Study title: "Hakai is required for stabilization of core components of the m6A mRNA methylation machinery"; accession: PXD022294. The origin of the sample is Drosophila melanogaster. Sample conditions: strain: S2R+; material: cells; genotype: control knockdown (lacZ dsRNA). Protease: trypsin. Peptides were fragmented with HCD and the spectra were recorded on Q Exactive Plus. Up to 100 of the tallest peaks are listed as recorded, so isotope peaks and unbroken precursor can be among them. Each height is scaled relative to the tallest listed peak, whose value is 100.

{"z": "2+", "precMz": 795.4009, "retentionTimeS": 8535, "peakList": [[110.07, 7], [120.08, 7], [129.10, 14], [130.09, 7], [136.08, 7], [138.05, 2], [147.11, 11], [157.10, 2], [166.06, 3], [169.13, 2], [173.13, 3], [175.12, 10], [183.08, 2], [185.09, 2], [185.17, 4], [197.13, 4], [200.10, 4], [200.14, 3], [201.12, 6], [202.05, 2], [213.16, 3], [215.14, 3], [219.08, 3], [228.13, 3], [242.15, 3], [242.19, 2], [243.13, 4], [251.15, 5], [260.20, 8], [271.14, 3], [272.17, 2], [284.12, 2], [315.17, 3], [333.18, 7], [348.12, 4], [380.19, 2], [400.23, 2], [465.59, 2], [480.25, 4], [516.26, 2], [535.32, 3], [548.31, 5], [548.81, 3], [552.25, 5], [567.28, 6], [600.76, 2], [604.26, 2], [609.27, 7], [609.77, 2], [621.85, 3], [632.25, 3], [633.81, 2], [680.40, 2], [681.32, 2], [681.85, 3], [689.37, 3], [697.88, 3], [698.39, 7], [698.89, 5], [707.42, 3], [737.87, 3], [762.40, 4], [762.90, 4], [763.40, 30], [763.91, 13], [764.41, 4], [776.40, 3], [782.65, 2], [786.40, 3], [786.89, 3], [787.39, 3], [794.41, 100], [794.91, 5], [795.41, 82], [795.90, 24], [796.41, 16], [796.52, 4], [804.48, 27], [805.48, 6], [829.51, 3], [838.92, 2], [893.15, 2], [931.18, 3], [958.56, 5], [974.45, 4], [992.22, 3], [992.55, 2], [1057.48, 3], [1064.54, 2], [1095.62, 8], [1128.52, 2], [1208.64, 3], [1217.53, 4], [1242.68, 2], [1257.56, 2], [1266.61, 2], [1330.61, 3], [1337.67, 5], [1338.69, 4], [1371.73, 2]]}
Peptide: AM[+15.9949]EFHETLQNLLK, firm, 99%
Mods: oxidation on M2
Calculated mass: 1588.7919 Da
Error: -2.9 ppm
Intensity explained: 47%
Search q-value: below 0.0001
From protein: Short stop, isoform H (shot, A1Z9J3)
Order taken from the database: A1-M2, T7-Q9
What each peak is: 147.11 = y1+ +K, 260.20 = y2+ +L, 829.51 = y7+, 958.56 = y8+ +E, 1095.62 = y9+ +H, 548.31 = y9++, 1242.68 = y10+ +F, 621.85 = y10++, 1371.73 = y11+ +E, 219.08 = b2+ +AM[+15.9949], 348.12 = b3+ +E, 632.25 = b5+ +FH, 552.25 = b9++, 1217.53 = b10+ +N, 609.27 = b10++, 1330.61 = b11+ +L, 129.10 = y1-H2O+, 130.09 = y1-NH3+, 242.19 = y2-H2O+, 284.12 = b3-CH4SO+, 600.76 = b10-NH3++, 1266.61 = b11-CH4SO+, 604.26 = a5+, 763.40 = p-CH4SO++, 786.40 = p-H2O++, 786.89 = p-NH3++, 795.41 = p++, 110.07 = imm. H, 120.08 = imm. F, 548.81 = y9++ 13C, 609.77 = b10++ 13C, 763.91 = p-CH4SO++ 13C, 764.41 = p-CH4SO++ 13C2, 787.39 = p-NH3++ 13C, 795.90 = p++ 13C, 796.41 = p++ 13C2